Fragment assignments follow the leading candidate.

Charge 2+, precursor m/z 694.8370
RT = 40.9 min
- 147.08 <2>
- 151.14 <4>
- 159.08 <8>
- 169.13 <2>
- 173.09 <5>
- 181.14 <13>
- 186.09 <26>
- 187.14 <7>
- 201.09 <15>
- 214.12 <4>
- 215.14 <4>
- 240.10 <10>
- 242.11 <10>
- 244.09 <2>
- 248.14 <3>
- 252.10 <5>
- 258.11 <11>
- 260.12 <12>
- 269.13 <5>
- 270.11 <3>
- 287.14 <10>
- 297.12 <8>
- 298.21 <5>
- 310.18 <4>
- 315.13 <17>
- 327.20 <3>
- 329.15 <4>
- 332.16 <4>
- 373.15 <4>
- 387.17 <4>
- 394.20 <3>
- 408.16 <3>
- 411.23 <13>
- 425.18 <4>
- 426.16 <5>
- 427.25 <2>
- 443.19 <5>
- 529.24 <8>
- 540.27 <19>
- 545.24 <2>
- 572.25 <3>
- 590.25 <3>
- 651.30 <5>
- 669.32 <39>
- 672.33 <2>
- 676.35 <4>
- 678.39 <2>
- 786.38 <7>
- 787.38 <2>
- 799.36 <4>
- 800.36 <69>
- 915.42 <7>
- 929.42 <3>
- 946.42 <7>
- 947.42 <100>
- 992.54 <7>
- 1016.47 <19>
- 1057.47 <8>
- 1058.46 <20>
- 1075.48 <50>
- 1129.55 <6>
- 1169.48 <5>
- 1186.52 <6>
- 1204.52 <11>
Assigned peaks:
ion	m/z
y8	1016.47
b3	260.12
b3-H2O	242.11
b2	159.08
y7	915.42
y6	786.38
y9	1129.55
y2	298.21
y1	151.14
y5	672.33
y3	427.25
Peptide matches:
* TGTLTENNMEFK(+4.03), probability 0.99
Mods: a SILAC label on K12; Protein match: Phospholipid-transporting ATPase IH (ATP11A, P98196); Location: 416-427; Observed mass: 1387.659 Da; Order taken from the database: T1-G2, N8-M9

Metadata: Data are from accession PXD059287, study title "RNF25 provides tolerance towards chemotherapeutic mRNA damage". The sample under study is from Homo sapiens. Conditions of this sample: strain: HAP1; material: cells; dose: 5 µM; time: 4 hours; extract: diGly (ubiquitin remnant) peptide enrichment. Peptides were produced with trypsin as the protease. Spectra were acquired by HCD fragmentation; the instrument was Q Exactive Plus.